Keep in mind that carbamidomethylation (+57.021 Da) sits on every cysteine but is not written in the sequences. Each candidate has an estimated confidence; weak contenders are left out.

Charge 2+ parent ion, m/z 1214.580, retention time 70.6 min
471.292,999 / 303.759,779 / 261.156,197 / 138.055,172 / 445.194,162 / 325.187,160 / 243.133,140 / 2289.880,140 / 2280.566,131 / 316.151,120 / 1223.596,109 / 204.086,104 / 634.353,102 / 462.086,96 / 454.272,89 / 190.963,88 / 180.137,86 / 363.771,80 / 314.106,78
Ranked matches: {"SDIEIENGFISEPDFTYPLNK": "probable, 90%"}
Mods: none; Calculated monoisotopic mass: 2427.1482 Da; Cleavages seen: 6 of 20; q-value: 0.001; Neutral mass: 2427.145 Da
Ion assignments: 243.133: int(IE), 261.156: y2, 316.151: b3, 325.187: int(PLN), 445.194: b4, 454.272: y4-NH3, 471.292: y4, 634.353: y5, 1223.596: y10

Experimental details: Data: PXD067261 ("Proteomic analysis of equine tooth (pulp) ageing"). Derived from Equus caballus. Sample details: material: dental pulp of cheek tooth; extract: guanidine hydrochloride extract. Digested with trypsin. Acquisition was done on Q Exactive HF.